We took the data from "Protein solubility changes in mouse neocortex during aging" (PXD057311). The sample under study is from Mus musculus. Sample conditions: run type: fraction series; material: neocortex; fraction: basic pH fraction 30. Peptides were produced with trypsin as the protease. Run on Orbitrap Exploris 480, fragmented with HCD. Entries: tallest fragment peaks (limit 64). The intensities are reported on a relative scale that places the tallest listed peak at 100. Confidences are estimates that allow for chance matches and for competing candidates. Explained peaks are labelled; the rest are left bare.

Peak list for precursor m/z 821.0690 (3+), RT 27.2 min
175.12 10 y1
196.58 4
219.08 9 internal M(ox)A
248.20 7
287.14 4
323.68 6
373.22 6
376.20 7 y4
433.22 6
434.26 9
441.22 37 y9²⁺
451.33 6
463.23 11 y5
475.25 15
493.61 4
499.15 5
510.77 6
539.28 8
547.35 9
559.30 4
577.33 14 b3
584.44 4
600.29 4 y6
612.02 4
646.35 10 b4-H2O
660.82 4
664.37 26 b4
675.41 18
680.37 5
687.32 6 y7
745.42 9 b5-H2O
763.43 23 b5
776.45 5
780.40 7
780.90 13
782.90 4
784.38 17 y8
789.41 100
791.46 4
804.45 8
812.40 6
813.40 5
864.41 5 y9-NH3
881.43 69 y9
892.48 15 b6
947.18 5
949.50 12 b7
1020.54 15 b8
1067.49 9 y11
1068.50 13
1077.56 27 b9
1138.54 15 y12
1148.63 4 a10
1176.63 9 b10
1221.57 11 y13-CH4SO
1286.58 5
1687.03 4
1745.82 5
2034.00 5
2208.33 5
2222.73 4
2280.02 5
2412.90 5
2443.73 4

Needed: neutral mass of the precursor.
With 1.00728 as the proton mass, (m/z − 1.00728) × 3 = 2460.185 Da.

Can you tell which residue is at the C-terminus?
R (arginine).

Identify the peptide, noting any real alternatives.
(tmtpro)-GSQSVEGAGVM(ox)AGEPPSHSSGGR
Est. probability: 99%

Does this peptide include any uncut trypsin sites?
No missed cleavages.